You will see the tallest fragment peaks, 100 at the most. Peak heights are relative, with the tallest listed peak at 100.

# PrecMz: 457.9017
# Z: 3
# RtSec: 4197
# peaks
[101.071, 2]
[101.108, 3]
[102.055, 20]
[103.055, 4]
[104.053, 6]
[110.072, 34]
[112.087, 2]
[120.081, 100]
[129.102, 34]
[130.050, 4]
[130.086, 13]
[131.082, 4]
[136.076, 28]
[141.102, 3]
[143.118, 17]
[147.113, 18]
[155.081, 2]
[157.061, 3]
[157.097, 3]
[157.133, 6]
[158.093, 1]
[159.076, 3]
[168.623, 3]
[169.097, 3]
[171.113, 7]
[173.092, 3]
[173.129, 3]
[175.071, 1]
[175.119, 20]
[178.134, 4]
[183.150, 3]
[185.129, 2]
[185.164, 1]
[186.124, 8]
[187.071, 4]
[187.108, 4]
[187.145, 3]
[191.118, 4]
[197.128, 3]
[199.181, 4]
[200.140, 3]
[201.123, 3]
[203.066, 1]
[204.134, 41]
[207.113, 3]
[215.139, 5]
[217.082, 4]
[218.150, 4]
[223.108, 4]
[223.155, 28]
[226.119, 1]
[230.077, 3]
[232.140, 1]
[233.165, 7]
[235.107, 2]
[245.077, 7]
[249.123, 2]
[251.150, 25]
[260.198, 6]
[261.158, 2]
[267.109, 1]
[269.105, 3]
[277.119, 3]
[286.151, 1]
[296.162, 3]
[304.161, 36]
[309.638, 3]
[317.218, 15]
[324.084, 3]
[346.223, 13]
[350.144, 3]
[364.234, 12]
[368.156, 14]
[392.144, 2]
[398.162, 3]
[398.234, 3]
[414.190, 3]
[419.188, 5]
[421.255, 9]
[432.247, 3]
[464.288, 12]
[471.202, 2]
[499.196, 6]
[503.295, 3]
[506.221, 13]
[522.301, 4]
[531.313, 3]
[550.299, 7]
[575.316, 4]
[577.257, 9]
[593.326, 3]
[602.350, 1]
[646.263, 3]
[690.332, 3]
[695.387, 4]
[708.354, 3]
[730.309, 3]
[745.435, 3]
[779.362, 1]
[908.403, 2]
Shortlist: {"HIIGENDEFIGK": "50%", "HIIGENDEFLGK": "50%"}
I/L variants: identical fragment masses.
Ions assigned for the leading candidate: 101.108 (Imm-K); 102.055 (Imm-E); 110.072 (Imm-H); 120.081 (Imm-F); 129.102 (y1-H2O); 130.086 (y1-NH3); 143.118 (internal IG-CO); 147.113 (y1); 159.076 (internal GE-CO); 171.113 (internal IG); 186.124 (y2-H2O); 187.071 (internal GE); 187.108 (y2-NH3); 204.134 (y2); 217.082 (internal DE-CO); 223.155 (a2); 230.077 (internal ND); 233.165 (internal FI-CO); 245.077 (internal DE); 249.123 (internal EF-CO); 251.150 (b2); 261.158 (internal FI); 277.119 (internal EF); 317.218 (y3); 346.223 (b3-H2O); 364.234 (b3); 392.144 (internal DEF); 421.255 (b4); 464.288 (y4); 522.301 (a5); 550.299 (b5); 575.316 (y5-H2O); 593.326 (y5); 708.354 (y6); 779.362 (b7); 908.403 (b8)
Further peaks fit a co-eluting peptide: TEHMFFASDER, charge 3, m/z 457.20; its peaks: 175.119 (y1); 304.161 (y2); 368.156 (b3); 419.188 (y3); 499.196 (b4); 506.221 (y4); 577.257 (y5); 646.263 (b5)

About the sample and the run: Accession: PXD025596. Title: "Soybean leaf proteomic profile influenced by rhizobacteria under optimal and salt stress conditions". The sample derives from Glycine max. Experimental condition: material: leaf; setting: growth chamber, vermiculite; time: 28 days after planting. Protease for the digest: trypsin. Instrument of acquisition: Q Exactive HF.